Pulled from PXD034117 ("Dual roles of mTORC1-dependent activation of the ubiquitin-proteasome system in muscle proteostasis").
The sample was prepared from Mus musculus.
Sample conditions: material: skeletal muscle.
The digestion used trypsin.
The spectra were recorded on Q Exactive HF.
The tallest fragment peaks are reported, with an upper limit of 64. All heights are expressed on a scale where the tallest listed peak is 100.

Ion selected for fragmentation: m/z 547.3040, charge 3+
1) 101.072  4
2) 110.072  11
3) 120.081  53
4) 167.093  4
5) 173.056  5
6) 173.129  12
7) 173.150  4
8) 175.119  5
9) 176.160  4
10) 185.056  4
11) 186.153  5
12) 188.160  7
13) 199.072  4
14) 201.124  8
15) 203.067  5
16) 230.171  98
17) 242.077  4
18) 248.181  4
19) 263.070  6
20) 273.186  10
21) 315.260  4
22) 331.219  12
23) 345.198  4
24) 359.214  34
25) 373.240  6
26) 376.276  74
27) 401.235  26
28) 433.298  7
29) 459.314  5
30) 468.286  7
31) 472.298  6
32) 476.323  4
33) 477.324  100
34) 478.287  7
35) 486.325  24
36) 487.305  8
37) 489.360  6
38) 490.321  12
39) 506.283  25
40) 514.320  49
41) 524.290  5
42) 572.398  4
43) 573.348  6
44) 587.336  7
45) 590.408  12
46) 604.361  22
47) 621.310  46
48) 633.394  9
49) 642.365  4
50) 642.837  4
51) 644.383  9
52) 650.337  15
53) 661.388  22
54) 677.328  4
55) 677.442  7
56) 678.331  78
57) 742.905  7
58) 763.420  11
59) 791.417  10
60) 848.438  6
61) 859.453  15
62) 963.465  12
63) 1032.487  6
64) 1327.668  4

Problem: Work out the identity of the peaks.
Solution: {"376.276": "y1 +K(tmt)", "490.321": "y2 +N", "604.361": "y3 +N", "401.235": "b2 +(tmt)-GN", "514.320": "b3 +L", "661.388": "b4 +F", "587.336": "y3-NH3", "859.453": "b6-CH4SO", "373.240": "a2", "486.325": "a3", "633.394": "a4", "120.081": "immonium F", "230.171": "whole tag"}

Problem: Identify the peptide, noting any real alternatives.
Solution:
1) (tmt)-GNLFM(ox)DINNK(tmt), probability 99%

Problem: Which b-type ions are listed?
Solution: b2, b3 and b4.